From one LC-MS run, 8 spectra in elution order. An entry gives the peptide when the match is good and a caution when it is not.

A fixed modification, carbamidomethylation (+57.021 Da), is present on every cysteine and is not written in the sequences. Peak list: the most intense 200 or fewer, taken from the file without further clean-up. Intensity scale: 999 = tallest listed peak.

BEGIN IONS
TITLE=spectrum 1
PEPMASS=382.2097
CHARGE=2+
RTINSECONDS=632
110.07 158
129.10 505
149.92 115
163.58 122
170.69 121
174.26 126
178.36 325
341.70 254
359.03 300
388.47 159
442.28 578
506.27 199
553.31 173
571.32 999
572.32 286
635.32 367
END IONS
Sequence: SLGYAPR [uncertain]
Measured neutral mass: 762.405 Da
Identified fragments: 506.27 (y4)

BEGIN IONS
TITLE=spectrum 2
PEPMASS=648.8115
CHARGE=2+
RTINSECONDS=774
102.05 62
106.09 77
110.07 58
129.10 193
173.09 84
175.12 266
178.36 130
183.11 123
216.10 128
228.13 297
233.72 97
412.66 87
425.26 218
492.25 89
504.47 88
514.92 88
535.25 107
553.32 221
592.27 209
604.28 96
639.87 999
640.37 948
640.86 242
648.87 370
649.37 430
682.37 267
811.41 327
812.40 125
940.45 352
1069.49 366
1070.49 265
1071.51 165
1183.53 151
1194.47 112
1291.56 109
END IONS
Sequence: LNEEEEQHLR [secure]
Chemical formula: C53H85N17O21
Explained intensity: 40%
Backbone bonds with an ion: 8 of 9
Measured neutral mass: 1295.608 Da
Identified fragments: 1069.49 (y8) | 940.45 (y7) | 811.41 (y6) | 228.13 (b2) | 682.37 (y5) | 175.12 (y1) | 1070.49 (y8 M+1) | 553.32 (y4) | 425.26 (y3) | 592.27 (y9 2+) | 1183.53 (y9) | 535.25 (y8 2+) | 102.05 (immonium E) | 110.07 (immonium H)

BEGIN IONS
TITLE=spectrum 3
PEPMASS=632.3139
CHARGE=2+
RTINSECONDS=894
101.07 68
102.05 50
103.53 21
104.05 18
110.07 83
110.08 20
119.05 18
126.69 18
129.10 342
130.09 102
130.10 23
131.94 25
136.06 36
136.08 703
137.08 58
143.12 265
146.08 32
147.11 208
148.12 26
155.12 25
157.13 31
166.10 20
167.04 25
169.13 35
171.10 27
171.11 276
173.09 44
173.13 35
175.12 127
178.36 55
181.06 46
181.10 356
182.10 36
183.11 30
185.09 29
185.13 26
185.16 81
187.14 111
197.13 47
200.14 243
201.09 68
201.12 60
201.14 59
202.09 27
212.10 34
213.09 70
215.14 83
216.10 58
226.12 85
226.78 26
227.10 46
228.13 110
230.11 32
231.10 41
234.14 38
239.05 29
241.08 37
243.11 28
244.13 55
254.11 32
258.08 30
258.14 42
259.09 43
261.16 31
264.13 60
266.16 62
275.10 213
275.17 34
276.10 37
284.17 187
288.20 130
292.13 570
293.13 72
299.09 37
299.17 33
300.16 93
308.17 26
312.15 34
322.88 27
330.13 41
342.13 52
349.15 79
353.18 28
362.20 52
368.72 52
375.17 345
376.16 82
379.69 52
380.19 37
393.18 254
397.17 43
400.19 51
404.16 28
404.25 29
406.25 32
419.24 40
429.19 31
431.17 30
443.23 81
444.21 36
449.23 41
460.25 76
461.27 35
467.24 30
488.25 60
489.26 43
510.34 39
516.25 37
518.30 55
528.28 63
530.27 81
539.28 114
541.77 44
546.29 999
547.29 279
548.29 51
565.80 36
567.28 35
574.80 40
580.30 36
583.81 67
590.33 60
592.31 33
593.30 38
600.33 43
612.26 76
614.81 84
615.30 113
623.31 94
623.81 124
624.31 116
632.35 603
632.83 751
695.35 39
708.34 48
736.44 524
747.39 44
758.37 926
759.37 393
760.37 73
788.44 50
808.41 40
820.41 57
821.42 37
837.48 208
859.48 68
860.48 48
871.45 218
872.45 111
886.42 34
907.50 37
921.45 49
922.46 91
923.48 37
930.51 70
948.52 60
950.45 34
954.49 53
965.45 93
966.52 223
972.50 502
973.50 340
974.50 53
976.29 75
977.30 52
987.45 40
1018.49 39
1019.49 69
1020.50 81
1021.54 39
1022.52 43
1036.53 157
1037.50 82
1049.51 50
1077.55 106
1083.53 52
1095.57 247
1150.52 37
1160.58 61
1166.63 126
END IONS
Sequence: YQTLPDPSSQK [secure]
Chemical formula: C55H86N14O20
Explained intensity: 46%
Backbone bonds with an ion: 8 of 10
Measured neutral mass: 1262.613 Da
Identified fragments: 546.29 (y5) | 758.37 (y7) | 136.08 (immonium Y) | 292.13 (b2) | 972.50 (y9) | 759.37 (y7 M+1) | 375.17 (b3-H2O) | 129.10 (y1-H2O) | 973.50 (y9 M+1) | 547.29 (y5 M+1) | 393.18 (b3) | 871.45 (y8) | 275.10 (b2-NH3) | 147.11 (y1) | 623.81 (parent-H2O 2+ M+1) | 624.31 (parent-H2O 2+ M+2) | 187.14 (internal TL-CO) | 130.09 (y1-NH3) | 623.31 (parent-H2O 2+) | 215.14 (internal TL) | 612.26 (internal PDPSSQ) | 760.37 (y7 M+2) | 293.13 (b2 M+1) | 213.09 (internal PD) | 101.07 (immonium Q) | 528.28 (y5-H2O) | 488.25 (b4-H2O) | 264.13 (a2) | 216.10 (internal SQ) | 137.08 (immonium Y M+1) | 974.50 (y9 M+2) | 954.49 (y9-H2O) | 362.20 (y3) | 379.69 (y7 2+) | 1083.53 (y10-NH3) | 548.29 (y5 M+2) | 400.19 (internal PSSQ) | 197.13 (internal TL-H2O) | 541.77 (y10-H2O 2+) | 397.17 (internal PDPS) | 258.14 (y2-NH3) | 449.23 (y4) | 380.19 (y7 2+ M+1) | 276.10 (b2-NH3 M+1) | 212.10 (internal QT-H2O) | 275.17 (y2) | 230.11 (internal QT) | 185.09 (internal PS) | 148.12 (y1 M+1) | 130.10 (y1-H2O M+1)

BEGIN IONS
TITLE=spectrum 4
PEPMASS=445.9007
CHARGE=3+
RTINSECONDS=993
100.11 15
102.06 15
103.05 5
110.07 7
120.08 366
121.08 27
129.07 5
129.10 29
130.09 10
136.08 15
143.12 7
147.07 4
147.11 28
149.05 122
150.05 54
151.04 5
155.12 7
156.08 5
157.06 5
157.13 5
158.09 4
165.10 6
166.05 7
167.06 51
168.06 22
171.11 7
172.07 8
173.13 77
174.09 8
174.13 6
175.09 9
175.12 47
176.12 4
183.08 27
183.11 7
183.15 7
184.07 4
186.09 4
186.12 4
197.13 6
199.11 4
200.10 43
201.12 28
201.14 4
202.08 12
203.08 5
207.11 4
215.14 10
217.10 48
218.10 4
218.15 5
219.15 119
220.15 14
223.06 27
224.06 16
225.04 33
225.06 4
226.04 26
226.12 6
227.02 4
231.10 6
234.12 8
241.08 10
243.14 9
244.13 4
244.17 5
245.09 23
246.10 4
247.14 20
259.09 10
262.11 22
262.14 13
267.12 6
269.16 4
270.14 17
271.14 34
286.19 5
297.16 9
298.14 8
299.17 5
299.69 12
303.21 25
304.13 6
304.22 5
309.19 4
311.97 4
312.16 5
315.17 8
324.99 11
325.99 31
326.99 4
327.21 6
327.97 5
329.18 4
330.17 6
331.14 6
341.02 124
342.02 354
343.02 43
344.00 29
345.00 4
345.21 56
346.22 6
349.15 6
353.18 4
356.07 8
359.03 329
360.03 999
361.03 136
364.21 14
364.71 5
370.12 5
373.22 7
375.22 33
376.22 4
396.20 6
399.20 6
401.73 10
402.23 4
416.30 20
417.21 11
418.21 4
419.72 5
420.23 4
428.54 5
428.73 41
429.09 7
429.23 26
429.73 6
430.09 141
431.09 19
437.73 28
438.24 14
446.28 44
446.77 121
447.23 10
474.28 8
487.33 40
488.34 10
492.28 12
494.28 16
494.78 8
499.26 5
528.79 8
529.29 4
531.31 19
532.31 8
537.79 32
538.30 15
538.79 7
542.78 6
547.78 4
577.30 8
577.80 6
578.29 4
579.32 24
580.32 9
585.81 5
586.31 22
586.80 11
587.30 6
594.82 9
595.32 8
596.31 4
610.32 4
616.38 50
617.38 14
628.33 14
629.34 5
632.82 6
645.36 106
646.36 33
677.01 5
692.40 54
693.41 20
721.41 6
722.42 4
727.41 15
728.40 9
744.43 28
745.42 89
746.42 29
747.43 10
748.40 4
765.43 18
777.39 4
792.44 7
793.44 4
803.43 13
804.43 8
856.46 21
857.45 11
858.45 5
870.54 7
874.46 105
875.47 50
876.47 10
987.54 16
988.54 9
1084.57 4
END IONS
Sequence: FNSLEEEAIKR [secure]
Chemical formula: C58H94N16O20
Explained intensity: 24%
Backbone bonds with an ion: 10 of 10
Measured neutral mass: 1334.680 Da
Identified fragments: 120.08 (immonium F) | 874.46 (y7) | 745.42 (y6) | 616.38 (y5) | 875.47 (y7 M+1) | 175.12 (y1) | 428.73 (y7-H2O 2+) | 487.33 (y4) | 537.79 (y9 2+) | 746.42 (y6 M+1) | 437.73 (y7 2+) | 121.08 (immonium F M+1) | 429.23 (y7-H2O 2+ M+1) | 303.21 (y2) | 245.09 (b2-NH3) | 586.31 (y10-NH3 2+) | 262.11 (b2) | 856.46 (y7-H2O) | 416.30 (y3) | 987.54 (y8) | 494.28 (y8 2+) | 102.06 (immonium E) | 727.41 (y6-H2O) | 538.30 (y9 2+ M+1) | 617.38 (y5 M+1) | 438.24 (y7 2+ M+1) | 364.21 (y6-H2O 2+) | 299.69 (y5-H2O 2+) | 876.47 (y7 M+2) | 747.43 (y6 M+2) | 488.34 (y4 M+1) | 728.40 (y6-H2O M+1) | 988.54 (y8 M+1) | 594.82 (y10 2+) | 297.16 (internal NSL-H2O) | 528.79 (y9-H2O 2+) | 234.12 (a2) | 315.17 (internal NSL) | 595.32 (y10 2+ M+1) | 373.22 (y6 2+) | 331.14 (b3-H2O) | 349.15 (b3) | 429.73 (y7-H2O 2+ M+2) | 244.17 (y4 2+) | 286.19 (y2-NH3) | 364.71 (y6-H2O 2+ M+1) | 585.81 (y10-H2O 2+) | 304.22 (y2 M+1) | 529.29 (y9-H2O 2+ M+1) | 176.12 (y1 M+1) | 246.10 (b2-NH3 M+1) | 158.09 (y1-NH3)

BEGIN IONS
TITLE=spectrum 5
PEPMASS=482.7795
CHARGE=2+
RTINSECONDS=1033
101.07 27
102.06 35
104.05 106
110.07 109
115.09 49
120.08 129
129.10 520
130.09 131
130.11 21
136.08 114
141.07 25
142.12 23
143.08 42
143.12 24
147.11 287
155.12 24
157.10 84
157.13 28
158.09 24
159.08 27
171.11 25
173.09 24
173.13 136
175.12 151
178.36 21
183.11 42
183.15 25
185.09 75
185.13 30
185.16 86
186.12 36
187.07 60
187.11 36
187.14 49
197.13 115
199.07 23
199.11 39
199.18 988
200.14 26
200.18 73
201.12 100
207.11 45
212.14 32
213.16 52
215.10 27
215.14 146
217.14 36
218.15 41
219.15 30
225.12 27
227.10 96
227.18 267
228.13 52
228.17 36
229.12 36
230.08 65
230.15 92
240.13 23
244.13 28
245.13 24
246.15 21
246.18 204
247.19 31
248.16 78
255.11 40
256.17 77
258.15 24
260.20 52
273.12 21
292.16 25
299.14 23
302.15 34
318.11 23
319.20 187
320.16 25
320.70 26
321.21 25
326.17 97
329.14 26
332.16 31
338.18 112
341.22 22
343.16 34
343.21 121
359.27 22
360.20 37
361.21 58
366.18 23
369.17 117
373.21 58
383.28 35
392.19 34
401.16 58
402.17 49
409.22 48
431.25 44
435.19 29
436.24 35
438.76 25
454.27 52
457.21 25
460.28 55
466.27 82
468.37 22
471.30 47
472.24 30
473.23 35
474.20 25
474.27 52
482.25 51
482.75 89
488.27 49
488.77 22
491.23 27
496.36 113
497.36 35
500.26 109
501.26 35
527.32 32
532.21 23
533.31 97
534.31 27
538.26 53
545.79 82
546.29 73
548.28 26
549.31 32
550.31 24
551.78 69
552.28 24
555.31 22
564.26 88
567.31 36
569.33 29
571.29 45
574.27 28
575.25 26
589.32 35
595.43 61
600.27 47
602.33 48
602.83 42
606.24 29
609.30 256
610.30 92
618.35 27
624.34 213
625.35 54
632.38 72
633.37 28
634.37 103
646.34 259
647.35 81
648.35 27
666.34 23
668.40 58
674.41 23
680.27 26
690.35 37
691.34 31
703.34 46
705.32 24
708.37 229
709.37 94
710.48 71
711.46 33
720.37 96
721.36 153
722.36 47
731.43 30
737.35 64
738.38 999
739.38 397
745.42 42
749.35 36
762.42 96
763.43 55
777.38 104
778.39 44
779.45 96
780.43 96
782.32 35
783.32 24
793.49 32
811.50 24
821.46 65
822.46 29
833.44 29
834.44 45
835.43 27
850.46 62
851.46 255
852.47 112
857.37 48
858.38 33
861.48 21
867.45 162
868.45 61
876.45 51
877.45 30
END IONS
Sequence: LLNGTFATK [probable]
Chemical formula: C44H73N11O13
Explained intensity: 37%
Backbone bonds with an ion: 8 of 8
Measured neutral mass: 963.544 Da
Identified fragments: 738.38 (y7) | 199.18 (a2) | 129.10 (y1-H2O) | 739.38 (y7 M+1) | 147.11 (y1) | 227.18 (b2) | 851.46 (y8) | 624.34 (y6) | 319.20 (y3) | 721.36 (y7-NH3) | 130.09 (y1-NH3) | 120.08 (immonium F) | 852.47 (y8 M+1) | 720.37 (y7-H2O) | 230.15 (y2-H2O) | 466.27 (y4) | 248.16 (y2) | 200.18 (a2 M+1) | 474.27 (parent-NH3 2+) | 722.36 (y7-NH3 M+1) | 834.44 (y8-NH3) | 255.11 (internal NGT-H2O) | 567.31 (y5) | 302.15 (internal TFA-H2O) | 549.31 (y5-H2O) | 225.12 (y4-NH3 2+) | 320.16 (internal TFA) | 550.31 (y5-H2O M+1) | 341.22 (b3) | 130.11 (y1-H2O M+1) | 273.12 (internal NGT)
Probably co-isolated: AAIVAEYAR (2+, m/z 482.27): 143.08 (b2) | 175.12 (y1) | 246.15 (y2) | 256.17 (b3) | 409.22 (y3) | 538.26 (y4) | 555.31 (b6) | 609.30 (y5) | 708.37 (y6)

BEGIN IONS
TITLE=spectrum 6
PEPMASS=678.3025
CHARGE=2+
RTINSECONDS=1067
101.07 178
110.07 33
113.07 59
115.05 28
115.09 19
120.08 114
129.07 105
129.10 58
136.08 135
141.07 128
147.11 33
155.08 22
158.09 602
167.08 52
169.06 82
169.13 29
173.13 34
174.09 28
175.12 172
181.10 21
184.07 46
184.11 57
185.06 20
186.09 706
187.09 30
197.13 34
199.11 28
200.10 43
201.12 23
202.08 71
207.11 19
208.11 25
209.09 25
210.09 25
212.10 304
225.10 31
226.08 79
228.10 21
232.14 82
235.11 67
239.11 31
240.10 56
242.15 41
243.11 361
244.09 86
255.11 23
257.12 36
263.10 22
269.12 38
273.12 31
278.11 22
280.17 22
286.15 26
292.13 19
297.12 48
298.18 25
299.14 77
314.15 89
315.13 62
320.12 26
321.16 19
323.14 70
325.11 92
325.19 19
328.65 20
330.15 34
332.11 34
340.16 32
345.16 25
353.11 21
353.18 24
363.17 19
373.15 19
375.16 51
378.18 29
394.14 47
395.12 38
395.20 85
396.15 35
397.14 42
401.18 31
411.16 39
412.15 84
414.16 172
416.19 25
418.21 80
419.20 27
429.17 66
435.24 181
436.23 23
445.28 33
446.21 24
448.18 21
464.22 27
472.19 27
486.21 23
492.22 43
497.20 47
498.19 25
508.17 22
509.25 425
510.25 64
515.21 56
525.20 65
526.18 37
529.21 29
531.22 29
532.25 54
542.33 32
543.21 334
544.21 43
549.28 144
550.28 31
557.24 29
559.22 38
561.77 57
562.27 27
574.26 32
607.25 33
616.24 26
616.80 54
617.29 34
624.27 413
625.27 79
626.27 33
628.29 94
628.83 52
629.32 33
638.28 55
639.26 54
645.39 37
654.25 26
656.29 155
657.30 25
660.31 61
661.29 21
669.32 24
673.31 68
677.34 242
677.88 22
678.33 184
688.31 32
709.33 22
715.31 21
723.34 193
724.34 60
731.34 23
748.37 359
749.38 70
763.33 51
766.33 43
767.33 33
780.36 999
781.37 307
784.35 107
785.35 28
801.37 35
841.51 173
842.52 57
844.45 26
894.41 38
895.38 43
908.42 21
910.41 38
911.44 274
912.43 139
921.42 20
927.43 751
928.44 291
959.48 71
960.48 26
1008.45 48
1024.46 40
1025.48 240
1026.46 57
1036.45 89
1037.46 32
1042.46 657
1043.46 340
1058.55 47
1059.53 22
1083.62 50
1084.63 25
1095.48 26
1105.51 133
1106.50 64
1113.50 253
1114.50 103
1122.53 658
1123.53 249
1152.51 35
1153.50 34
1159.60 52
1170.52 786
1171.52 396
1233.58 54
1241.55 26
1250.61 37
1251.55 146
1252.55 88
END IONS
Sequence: NAGADFGVDNYGR [secure]
Chemical formula: C57H82N18O21
Explained intensity: 52%
Backbone bonds with an ion: 12 of 12
Measured neutral mass: 1354.590 Da
Identified fragments: 780.36 (y7) | 1170.52 (y11) | 927.43 (y8) | 186.09 (b2) | 1042.46 (y9) | 158.09 (a2) | 509.25 (y4) | 624.27 (y5) | 1171.52 (y11 M+1) | 243.11 (b3) | 1043.46 (y9 M+1) | 781.37 (y7 M+1) | 928.44 (y8 M+1) | 1113.50 (y10) | 723.34 (y6) | 101.07 (internal AG-CO) | 175.12 (y1) | 136.08 (immonium Y) | 120.08 (immonium F) | 129.07 (internal AG) | 1114.50 (y10 M+1) | 314.15 (b4) | 244.09 (internal GAD) | 395.20 (y3) | 412.15 (b5-NH3) | 232.14 (y2) | 169.06 (b2-NH3) | 226.08 (b3-NH3) | 625.27 (y5 M+1) | 235.11 (internal DF-CO) | 429.17 (b5) | 510.25 (y4 M+1) | 315.13 (internal AGAD) | 724.34 (y6 M+1) | 297.12 (b4-NH3) | 200.10 (internal AGA) | 492.22 (y4-NH3) | 1024.46 (y9-H2O) | 411.16 (b5-H2O) | 559.22 (b6-NH3) | 910.41 (y8-NH3) | 1152.51 (y11-H2O) | 1153.50 (y11-NH3) | 626.27 (y5 M+2) | 607.25 (y5-NH3) | 225.10 (b3-H2O) | 187.09 (b2 M+1) | 378.18 (y3-NH3) | 464.22 (y8 2+) | 320.12 (internal DFG) | 1095.48 (y10-H2O) | 286.15 (a4) | 616.24 (b7-NH3) | 1241.55 (y12) | 278.11 (internal NY) | 263.10 (internal DF) | 715.31 (b8-NH3)

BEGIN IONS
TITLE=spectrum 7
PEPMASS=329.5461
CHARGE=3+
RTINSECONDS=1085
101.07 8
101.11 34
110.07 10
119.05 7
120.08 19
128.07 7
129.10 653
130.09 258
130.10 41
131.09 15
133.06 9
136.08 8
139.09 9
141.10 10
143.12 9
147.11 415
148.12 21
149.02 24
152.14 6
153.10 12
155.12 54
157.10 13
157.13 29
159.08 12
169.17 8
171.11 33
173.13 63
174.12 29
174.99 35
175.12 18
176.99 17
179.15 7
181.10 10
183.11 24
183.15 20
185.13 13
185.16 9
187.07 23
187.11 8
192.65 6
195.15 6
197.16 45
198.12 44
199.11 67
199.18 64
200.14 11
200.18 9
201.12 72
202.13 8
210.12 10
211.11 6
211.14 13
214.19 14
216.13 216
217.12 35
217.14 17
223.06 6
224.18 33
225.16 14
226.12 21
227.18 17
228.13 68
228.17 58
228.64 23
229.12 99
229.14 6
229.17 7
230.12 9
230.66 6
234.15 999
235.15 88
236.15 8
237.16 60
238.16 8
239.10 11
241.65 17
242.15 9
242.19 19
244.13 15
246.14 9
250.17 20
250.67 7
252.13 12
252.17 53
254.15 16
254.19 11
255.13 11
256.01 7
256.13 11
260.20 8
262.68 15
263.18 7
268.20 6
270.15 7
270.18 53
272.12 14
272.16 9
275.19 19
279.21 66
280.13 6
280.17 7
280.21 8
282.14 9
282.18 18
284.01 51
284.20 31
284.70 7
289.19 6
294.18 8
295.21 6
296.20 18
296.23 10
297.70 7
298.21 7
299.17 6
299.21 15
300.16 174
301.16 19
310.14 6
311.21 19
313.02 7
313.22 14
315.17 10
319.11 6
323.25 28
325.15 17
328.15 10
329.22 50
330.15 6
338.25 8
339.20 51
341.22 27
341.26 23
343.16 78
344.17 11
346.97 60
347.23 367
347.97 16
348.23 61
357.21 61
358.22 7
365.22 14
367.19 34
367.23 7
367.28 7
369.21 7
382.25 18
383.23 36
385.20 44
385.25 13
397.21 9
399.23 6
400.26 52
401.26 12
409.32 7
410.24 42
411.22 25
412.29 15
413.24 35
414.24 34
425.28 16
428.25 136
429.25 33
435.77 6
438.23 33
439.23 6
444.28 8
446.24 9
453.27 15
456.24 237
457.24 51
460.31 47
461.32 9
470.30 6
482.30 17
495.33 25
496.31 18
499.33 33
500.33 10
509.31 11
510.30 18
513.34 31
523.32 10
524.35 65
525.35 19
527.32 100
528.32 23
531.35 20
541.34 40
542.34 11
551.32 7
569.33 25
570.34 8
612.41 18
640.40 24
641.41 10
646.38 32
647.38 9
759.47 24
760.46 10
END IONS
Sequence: VKLDALISK [secure]
Chemical formula: C45H83N11O13
Explained intensity: 63%
Backbone bonds with an ion: 8 of 8
Measured neutral mass: 985.616 Da
Identified fragments: 234.15 (y2) | 129.10 (y1-H2O) | 147.11 (y1) | 347.23 (y3) | 130.09 (y1-NH3) | 216.13 (y2-H2O) | 300.16 (internal LDA) | 428.25 (internal KLDA) | 527.32 (b5) | 229.12 (internal LD) | 235.15 (y2 M+1) | 201.12 (internal IS) | 199.18 (internal LI-CO) | 173.13 (internal IS-CO) | 348.23 (y3 M+1) | 357.21 (internal KLD) | 228.17 (b2) | 460.31 (y4) | 130.10 (y1-H2O M+1) | 217.12 (y2-NH3) | 413.24 (internal LDAL) | 101.11 (immonium K) | 499.33 (a5) | 429.25 (internal KLDA M+1) | 646.38 (y6) | 513.34 (y5-H2O) | 157.13 (internal AL-CO) | 174.12 (y3 2+) | 323.25 (b3-H2O) | 759.47 (y7) | 640.40 (b6) | 183.11 (internal IS-H2O) | 528.32 (b5 M+1) | 187.07 (internal DA) | 228.64 (b4 2+) | 341.26 (b3) | 148.12 (y1 M+1) | 531.35 (y5) | 301.16 (internal LDA M+1) | 242.19 (internal KL) | 612.41 (a6) | 510.30 (b5-NH3) | 227.18 (internal LI) | 217.14 (y2-H2O M+1) | 131.09 (y1-NH3 M+1) | 214.19 (internal KL-CO) | 185.13 (internal AL) | 211.14 (b2-NH3) | 159.08 (internal DA-CO) | 509.31 (b5-H2O) | 500.33 (a5 M+1) | 641.41 (b6 M+1) | 230.12 (internal LD M+1) | 461.32 (y4 M+1) | 200.18 (internal LI-CO M+1) | 647.38 (y6 M+1) | 202.13 (internal IS M+1) | 444.28 (y8 2+) | 236.15 (y2 M+2) | 358.22 (internal KLD M+1) | 230.66 (y4 2+) | 435.77 (y8-NH3 2+)

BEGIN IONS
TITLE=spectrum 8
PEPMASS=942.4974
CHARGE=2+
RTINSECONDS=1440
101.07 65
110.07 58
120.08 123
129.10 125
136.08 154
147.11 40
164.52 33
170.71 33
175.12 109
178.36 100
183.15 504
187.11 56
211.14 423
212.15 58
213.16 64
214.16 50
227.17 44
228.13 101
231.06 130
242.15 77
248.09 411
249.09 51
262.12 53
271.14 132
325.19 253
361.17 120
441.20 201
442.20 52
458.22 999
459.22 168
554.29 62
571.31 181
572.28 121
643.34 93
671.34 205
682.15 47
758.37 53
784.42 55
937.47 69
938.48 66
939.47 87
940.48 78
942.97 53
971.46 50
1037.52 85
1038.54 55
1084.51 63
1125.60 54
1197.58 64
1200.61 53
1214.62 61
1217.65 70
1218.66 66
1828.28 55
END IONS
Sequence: QLINSSPVDM[Oxidation]LVIPLND [probable]
Chemical formula: C82H138N20O28S
Explained intensity: 65%
Backbone bonds with an ion: 7 of 16
Measured neutral mass: 1882.980 Da
Identified fragments: 458.22 (y4) | 183.15 (internal IP-CO) | 211.14 (internal IP) | 248.09 (y2) | 325.19 (internal PLN) | 441.20 (y4-NH3) | 571.31 (y5) | 231.06 (y2-NH3) | 572.28 (internal PVDM[Oxidation]L) | 361.17 (y3) | 228.13 (internal IN) | 643.34 (b6) | 242.15 (b2) | 937.47 (b9-NH3) | 938.48 (b9-NH3 M+1) | 101.07 (a1) | 213.16 (internal LV) | 1197.58 (b11-NH3) | 1084.51 (b10-NH3) | 554.29 (y5-NH3) | 1214.62 (b11) | 212.15 (internal IP M+1) | 442.20 (y4-NH3 M+1) | 214.16 (a2) | 227.17 (internal LI)

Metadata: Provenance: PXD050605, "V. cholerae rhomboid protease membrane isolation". Biological source: Vibrio cholerae O1 biovar El Tor str. N16961. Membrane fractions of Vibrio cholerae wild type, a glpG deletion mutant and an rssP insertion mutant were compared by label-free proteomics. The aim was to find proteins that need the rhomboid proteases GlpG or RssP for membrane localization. Sample conditions: strain: N16961; material: membrane fraction; fraction: gel band 10. For digestion, trypsin was used. Measured on Orbitrap Fusion Lumos.